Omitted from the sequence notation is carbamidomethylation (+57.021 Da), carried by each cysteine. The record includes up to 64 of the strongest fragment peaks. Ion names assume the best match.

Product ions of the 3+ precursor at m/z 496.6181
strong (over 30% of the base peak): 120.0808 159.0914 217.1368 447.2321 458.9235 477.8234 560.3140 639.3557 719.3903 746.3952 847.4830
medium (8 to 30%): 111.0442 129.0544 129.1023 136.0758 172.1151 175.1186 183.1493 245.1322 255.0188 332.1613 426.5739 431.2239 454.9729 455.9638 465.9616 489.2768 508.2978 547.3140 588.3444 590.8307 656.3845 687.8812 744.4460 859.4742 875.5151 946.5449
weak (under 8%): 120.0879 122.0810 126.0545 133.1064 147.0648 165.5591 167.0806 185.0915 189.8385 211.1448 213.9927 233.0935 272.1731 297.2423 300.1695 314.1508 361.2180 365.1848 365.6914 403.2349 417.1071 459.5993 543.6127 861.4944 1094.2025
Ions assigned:
m/z 175.1186: y(1)
m/z 361.2180: y(3)
m/z 489.2768: y(4)
m/z 588.3444: y(5)
m/z 719.3903: y(6)
m/z 847.4830: y(7)
m/z 946.5449: y(8)
m/z 547.3140: y(9)(2+)
m/z 590.8307: y(10)(2+)
m/z 639.3557: y(11)(2+)
m/z 426.5739: y(11)(3+)
m/z 687.8812: y(12)(2+)
m/z 458.9235: y(12)(3+)
m/z 211.1448: b(2)
m/z 183.1493: a(2)
m/z 314.1508: internal-PSF-H2O
m/z 332.1613: internal-PSF
m/z 120.0808: imm. F
Assignment: IPPSFVKMVQVSR (0.99)
Formula: C68H114N18O17S
Calculated monoisotopic mass: 1486.8330 Da
Precursor error: -0.4 ppm
Explained intensity: 41%
Bonds covered: 11 of 12
Protein match: Galactoside-binding soluble lectin 13 (LGALS13, Q9UHV8)
Taxon: Homo sapiens
Neutral mass: 1486.832 Da

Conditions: The sample analysed here came from Homo sapiens. The digestion used trypsin. Precursor fragmentation: HCD.